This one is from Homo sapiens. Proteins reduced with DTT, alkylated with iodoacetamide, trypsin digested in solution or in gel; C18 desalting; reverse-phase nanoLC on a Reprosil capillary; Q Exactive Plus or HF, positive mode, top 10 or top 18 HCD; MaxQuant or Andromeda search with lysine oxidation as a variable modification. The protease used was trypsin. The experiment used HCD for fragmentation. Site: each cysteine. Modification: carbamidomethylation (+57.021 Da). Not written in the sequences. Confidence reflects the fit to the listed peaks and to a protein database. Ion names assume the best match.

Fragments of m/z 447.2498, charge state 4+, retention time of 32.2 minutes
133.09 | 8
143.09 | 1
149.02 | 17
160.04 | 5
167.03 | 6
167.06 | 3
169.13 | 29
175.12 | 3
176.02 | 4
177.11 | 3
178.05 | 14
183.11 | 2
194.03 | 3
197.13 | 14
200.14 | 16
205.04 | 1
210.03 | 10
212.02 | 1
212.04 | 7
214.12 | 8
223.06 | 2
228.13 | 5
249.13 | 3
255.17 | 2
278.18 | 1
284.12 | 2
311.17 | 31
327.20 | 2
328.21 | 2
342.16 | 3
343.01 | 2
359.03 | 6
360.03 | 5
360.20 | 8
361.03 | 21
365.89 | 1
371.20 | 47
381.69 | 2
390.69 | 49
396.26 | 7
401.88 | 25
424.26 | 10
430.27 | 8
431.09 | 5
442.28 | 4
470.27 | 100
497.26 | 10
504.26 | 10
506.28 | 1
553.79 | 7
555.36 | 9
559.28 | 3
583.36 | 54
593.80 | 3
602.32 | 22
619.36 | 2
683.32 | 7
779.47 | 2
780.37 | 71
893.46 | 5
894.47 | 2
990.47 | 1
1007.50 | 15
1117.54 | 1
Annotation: 175.12 y1 +R; 360.20 y3 +GQ; 497.26 y4 +H; 249.13 y4^2; 683.32 y6 +GE; 342.16 y6^2; 780.37 y7 +P; 390.69 y7^2; 893.46 y8 +L; 1007.50 y9 +N; 504.26 y9^2; 553.79 y10^2 +V; 602.32 y11^2 +P; 401.88 y11^3; 371.20 b3 +RVD; 470.27 b4 +V; 583.36 b5 +I; 779.47 b7 +PV; 381.69 y7-18^2; 990.47 y9-17; 593.80 y11-17^2; 442.28 a4; 555.36 a5; 169.13 int. PV-28; 197.13 int. PV; 200.14 int. NL-28; 214.12 int. VN; 228.13 int. NL; 284.12 int. PGE; 311.17 int. PVN; 327.20 int. VNL; 424.26 int. IPVN
Suggested sequence: RVDVIPVNLPGEHGQR (confidence 0.99)
Chemical formula: C77H128N26O23
Error: +3.1 ppm
Bonds covered: 11 of 15
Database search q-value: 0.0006
Protein match: Fibronectin (FN1, P02751)
Residues: 938-953
Protein's organism: Homo sapiens